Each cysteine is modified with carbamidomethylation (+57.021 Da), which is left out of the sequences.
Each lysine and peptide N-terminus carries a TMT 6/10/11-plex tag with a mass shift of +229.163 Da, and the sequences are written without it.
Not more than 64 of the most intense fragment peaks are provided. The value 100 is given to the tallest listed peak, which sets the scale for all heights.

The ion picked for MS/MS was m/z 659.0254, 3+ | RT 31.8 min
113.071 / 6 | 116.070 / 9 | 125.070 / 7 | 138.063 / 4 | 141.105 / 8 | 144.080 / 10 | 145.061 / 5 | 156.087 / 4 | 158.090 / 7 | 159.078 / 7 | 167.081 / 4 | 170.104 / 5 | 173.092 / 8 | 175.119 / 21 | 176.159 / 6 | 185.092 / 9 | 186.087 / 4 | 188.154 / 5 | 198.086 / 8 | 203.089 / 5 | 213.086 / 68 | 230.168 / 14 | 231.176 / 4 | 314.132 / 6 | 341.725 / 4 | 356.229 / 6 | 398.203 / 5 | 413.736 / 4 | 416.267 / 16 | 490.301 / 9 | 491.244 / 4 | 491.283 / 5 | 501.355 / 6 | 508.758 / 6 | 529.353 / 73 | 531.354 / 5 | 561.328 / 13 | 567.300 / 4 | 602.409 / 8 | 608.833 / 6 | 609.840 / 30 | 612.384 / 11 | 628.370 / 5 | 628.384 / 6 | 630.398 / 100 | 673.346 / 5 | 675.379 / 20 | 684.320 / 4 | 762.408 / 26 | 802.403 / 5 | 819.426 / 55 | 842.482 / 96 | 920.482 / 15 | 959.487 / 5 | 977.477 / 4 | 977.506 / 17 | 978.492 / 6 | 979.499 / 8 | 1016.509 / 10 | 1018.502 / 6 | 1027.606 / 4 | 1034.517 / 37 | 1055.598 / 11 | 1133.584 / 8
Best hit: SVLTPDVGGTGSNATLTR (very strong, 99%)
Monoisotopic mass: 1974.0585 Da
Error: -2.1 ppm
Bonds covered: 13 of 17
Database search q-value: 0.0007
Observed mass: 1974.054 Da
Fragment annotation: 175.12 (y1 +R), 490.30 (y4 +TLT), 561.33 (y5 +A), 675.38 (y6 +N), 762.41 (y7 +S), 819.43 (y8 +G), 920.48 (y9 +T), 977.51 (y10 +G), 1034.52 (y11 +G), 1133.58 (y12 +V), 567.30 (y12++), 673.35 (y14++ +PD), 416.27 (b2 +SV), 529.35 (b3 +L), 630.40 (b4 +T), 842.48 (b6 +PD), 1055.60 (b9 +VGG), 158.09 (y1-NH3), 802.40 (y8-NH3), 959.49 (y10-H2O), 1016.51 (y11-H2O), 508.76 (y11-H2O++), 612.38 (b4-H2O), 501.36 (a3), 602.41 (a4), 145.06 (int GS), 159.08 (int GT), 173.09 (int AT), 185.09 (int PD-CO), 186.09 (int NA), 213.09 (int PD), 314.13 (int TPD), 230.17 (whole tag)

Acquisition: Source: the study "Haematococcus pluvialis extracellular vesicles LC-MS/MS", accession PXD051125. The sample: organism: Haematococcus pluvialis; material: extracellular vesicles from culture medium; treatment: high light (350 µmol/m2/s) and sodium acetate (45 mM) stress; extract: exosome protein extraction kit, tryptic peptides; method: TMT labelling, HPLC fractionation, LC-MS/MS. Digestion protease: trypsin.